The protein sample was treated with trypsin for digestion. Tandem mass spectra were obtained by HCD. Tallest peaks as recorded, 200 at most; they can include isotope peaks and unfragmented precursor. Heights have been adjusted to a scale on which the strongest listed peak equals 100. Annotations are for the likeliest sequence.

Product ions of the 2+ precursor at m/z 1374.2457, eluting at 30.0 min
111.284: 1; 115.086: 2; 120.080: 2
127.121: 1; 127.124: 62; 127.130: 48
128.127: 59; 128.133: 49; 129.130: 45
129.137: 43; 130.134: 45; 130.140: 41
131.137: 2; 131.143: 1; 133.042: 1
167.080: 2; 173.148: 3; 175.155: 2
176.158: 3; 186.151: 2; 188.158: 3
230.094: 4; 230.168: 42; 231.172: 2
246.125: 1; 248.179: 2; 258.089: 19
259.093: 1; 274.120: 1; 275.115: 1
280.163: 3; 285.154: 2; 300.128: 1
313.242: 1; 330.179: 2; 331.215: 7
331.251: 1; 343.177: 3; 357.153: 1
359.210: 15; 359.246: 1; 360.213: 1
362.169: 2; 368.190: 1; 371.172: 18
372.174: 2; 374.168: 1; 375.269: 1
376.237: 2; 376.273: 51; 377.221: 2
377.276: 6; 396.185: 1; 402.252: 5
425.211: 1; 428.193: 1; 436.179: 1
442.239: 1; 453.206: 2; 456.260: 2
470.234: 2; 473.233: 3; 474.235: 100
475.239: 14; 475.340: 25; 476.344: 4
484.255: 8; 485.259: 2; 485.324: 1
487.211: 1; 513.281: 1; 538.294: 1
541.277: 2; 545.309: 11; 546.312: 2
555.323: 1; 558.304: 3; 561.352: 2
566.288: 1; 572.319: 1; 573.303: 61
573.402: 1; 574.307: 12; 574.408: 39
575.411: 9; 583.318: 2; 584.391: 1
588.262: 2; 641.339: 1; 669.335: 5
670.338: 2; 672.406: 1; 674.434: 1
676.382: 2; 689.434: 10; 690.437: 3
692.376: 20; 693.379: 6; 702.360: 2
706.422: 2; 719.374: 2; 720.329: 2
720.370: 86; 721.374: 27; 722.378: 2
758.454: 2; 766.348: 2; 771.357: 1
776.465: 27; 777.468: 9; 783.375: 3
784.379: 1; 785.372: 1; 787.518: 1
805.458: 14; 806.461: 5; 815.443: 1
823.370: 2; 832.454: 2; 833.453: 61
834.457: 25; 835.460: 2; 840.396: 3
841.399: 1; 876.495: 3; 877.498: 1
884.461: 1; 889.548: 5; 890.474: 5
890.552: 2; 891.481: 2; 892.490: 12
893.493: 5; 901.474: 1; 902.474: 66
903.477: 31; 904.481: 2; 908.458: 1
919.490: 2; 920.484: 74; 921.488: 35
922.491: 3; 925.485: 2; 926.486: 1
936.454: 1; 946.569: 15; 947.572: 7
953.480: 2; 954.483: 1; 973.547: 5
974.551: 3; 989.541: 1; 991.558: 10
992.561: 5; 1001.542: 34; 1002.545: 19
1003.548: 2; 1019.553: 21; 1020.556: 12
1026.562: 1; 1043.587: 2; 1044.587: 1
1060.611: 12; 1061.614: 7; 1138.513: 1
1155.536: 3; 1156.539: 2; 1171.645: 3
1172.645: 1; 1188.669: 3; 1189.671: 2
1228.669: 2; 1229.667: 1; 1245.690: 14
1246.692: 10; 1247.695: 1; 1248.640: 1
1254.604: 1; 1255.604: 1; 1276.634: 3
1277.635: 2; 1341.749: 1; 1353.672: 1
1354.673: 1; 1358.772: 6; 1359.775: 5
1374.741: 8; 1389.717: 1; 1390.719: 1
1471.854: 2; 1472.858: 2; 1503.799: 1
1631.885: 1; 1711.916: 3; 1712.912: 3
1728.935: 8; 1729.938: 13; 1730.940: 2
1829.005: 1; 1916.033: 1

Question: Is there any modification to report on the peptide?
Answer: Yes, it has a TMT 6/10/11-plex tag on the N-terminus, carbamidomethylation on C9 and a TMT 6/10/11-plex tag on K21.

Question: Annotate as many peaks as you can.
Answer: 376.27 y(1) +K[TMT6plex], 475.34 y(2) +V, 574.41 y(3) +V, 689.43 y(4) +D, 776.47 y(5) +S, 889.55 y(6) +I, 946.57 y(7) +G, 1060.61 y(8) +N, 1188.67 y(9) +Q, 1245.69 y(10) +G, 1358.77 y(11) +L, 1471.85 y(12) +I, 1631.89 y(13) +C[Carbamidomethyl], 1728.94 y(14) +P, 359.21 b(1) +[TMT6plex]-E, 474.24 b(2) +D, 573.30 b(3) +V, 720.37 b(4) +F, 833.45 b(5) +L, 920.48 b(6) +S, 1019.55 b(7) +V, 1276.63 b(9) +PC[Carbamidomethyl], 1389.72 b(10) +I, 359.25 y(1)-NH3, 672.41 y(4)-NH3, 758.45 y(5)-H2O, 1043.59 y(8)-NH3, 1171.65 y(9)-NH3, 1228.67 y(10)-NH3, 1341.75 y(11)-NH3, 1711.92 y(14)-NH3, 702.36 b(4)-H2O, 815.44 b(5)-H2O, 902.47 b(6)-H2O, 1001.54 b(7)-H2O, 331.22 a(1), 545.31 a(3), 692.38 a(4), 805.46 a(5), 892.49 a(6), 991.56 a(7), 1248.64 a(9), 230.09 internal PC[Carbamidomethyl]-CO, 246.13 internal C[Carbamidomethyl]I-CO, 258.09 internal PC[Carbamidomethyl], 274.12 internal C[Carbamidomethyl]I, 285.15 internal NGI, 300.13 internal GQN, 357.15 internal VPC[Carbamidomethyl], 362.17 internal DVF, 371.17 internal PC[Carbamidomethyl]I, 484.26 internal PC[Carbamidomethyl]IL, 541.28 internal PC[Carbamidomethyl]ILG, 669.34 internal PC[Carbamidomethyl]ILGQ, 120.08 imm. F, 133.04 imm. C(cam), 230.17 whole tag, 127.12 tag reporter, 127.12 tag reporter, 127.13 tag reporter, 128.13 tag reporter, 128.13 tag reporter, 129.13 tag reporter, 129.14 tag reporter, 130.13 tag reporter, 130.14 tag reporter, 131.14 tag reporter, 131.14 tag reporter, 231.17 whole tag+i, 259.09 internal PC[Carbamidomethyl]+i, 360.21 b(1)+i, 372.17 internal PC[Carbamidomethyl]I+i, 377.28 y(1)+i, 475.24 b(2)+i, 476.34 y(2)+i, 485.26 internal PC[Carbamidomethyl]IL+i, 546.31 a(3)+i, 574.31 b(3)+i, 575.41 y(3)+i, 670.34 internal PC[Carbamidomethyl]ILGQ+i, 690.44 y(4)+i, 693.38 a(4)+i, 721.37 b(4)+i, 722.38 b(4)+2i, 777.47 y(5)+i, 806.46 a(5)+i, 834.46 b(5)+i, 835.46 b(5)+2i, 890.55 y(6)+i, 893.49 a(6)+i, 903.48 b(6)-H2O+i, 904.48 b(6)-H2O+2i, 921.49 b(6)+i, 922.49 b(6)+2i, 947.57 y(7)+i, 992.56 a(7)+i, 1002.55 b(7)-H2O+i, 1003.55 b(7)-H2O+2i, 1020.56 b(7)+i, 1044.59 y(8)-NH3+i, 1061.61 y(8)+i, 1172.65 y(9)-NH3+i, 1189.67 y(9)+i, 1229.67 y(10)-NH3+i, 1246.69 y(10)+i, 1247.70 y(10)+2i, 1277.64 b(9)+i, 1359.78 y(11)+i, 1390.72 b(10)+i, 1472.86 y(12)+i, 1712.91 y(14)-NH3+i, 1729.94 y(14)+i, 1730.94 y(14)+2i

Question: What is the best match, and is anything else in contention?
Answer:
1. [TMT6plex]-EDVFLSVPC[Carbamidomethyl]ILGQNGISDVVK[TMT6plex]	0.99